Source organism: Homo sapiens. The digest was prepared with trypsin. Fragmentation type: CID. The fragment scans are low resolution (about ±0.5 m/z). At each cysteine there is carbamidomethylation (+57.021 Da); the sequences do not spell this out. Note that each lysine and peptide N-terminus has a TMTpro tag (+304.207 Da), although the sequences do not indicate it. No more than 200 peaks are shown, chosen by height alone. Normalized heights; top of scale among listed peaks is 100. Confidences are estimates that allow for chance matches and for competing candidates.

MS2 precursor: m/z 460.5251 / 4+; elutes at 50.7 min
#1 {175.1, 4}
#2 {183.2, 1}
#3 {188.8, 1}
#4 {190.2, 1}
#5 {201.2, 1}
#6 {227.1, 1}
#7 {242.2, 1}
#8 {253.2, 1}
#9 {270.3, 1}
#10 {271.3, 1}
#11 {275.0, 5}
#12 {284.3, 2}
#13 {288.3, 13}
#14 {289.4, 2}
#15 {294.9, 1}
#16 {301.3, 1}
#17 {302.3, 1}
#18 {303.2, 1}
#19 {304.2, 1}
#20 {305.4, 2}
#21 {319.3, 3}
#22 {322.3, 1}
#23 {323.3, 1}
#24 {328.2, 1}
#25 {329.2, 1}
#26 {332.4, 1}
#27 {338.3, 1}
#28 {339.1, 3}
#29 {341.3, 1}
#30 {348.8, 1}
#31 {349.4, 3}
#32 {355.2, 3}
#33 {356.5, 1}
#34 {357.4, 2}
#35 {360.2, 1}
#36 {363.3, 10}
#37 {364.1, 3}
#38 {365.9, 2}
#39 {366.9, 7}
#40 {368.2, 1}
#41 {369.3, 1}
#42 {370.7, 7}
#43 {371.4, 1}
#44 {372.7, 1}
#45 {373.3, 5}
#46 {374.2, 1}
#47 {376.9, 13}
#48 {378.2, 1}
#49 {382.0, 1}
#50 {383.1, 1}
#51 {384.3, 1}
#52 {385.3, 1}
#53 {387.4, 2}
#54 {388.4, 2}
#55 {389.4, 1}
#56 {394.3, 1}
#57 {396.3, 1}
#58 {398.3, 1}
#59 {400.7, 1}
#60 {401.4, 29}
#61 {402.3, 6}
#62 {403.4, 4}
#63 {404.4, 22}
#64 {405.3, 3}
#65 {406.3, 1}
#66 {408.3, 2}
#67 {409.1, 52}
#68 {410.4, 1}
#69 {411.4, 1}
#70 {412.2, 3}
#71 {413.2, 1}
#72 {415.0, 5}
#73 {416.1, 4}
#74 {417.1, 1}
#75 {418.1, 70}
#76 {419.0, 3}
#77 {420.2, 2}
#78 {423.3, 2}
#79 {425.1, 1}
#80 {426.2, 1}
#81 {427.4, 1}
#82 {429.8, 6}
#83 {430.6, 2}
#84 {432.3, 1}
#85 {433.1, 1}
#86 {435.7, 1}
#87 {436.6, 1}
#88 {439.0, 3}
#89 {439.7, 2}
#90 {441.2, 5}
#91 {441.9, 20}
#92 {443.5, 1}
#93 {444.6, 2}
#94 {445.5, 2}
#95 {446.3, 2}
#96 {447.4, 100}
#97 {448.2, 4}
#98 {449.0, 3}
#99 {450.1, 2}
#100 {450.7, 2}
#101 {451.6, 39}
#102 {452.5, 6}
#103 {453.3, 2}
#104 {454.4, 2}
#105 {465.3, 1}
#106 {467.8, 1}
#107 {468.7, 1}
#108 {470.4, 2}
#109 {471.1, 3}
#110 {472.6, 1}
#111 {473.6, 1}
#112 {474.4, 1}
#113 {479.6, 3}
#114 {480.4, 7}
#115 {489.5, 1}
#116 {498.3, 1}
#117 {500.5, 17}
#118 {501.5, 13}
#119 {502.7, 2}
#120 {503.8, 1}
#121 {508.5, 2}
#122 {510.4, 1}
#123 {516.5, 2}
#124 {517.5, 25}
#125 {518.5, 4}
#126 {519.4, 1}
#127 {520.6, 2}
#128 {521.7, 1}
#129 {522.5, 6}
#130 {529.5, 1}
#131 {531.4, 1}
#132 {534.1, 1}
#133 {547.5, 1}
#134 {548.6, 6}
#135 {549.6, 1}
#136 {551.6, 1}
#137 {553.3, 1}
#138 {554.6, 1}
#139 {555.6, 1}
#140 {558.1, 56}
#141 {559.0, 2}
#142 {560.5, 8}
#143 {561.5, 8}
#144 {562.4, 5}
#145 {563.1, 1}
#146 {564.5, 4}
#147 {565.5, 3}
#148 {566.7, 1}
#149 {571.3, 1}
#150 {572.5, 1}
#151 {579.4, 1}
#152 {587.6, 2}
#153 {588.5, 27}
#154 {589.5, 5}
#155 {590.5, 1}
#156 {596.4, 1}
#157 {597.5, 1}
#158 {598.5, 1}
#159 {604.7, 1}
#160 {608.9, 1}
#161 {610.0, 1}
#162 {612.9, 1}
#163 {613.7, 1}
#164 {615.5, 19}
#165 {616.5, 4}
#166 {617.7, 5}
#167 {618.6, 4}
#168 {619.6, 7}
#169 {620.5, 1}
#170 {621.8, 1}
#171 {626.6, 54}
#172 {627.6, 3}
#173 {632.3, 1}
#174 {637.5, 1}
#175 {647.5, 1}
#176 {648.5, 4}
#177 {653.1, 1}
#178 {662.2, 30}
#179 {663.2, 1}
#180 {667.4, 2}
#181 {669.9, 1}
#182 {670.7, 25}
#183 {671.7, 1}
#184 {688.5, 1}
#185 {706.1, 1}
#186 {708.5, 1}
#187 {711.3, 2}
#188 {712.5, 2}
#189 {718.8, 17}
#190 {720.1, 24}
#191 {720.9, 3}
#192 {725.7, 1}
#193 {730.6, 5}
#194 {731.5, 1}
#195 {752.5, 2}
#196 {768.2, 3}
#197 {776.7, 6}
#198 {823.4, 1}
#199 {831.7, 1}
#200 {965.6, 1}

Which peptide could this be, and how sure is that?
  VLAHIRDDDVIIR - 0.99

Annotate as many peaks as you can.
- 288.3: y2
- 363.3: b4(2+)
- 365.9: y6(2+)
- 401.4: y3
- 402.3: y3 M+1
- 404.4: b1
- 405.3: b1 M+1
- 409.1: b8(3+)
- 418.1: y10(3+)
- 423.3: y7(2+)
- 447.4: b9(3+)
- 500.5: y4
- 517.5: b2
- 518.5: b2 M+1
- 558.1: y9(2+)
- 560.5: a3
- 588.5: b3
- 589.5: b3 M+1
- 615.5: y5
- 616.5: y5 M+1
- 626.6: y10(2+)
- 662.2: y11(2+)
- 670.7: b9(2+)
- 718.8: y12(2+)
- 720.1: b10(2+)

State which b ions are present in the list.
b1, b2, b3, b4, b8, b9 and b10.

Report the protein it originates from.
Disintegrin and metalloproteinase domain-containing protein 17 (ADAM17, P78536), residues 127 to 139.

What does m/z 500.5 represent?
Ion y4 is the peak at m/z 500.5: the last 4 residues (VIIR), charge 1+.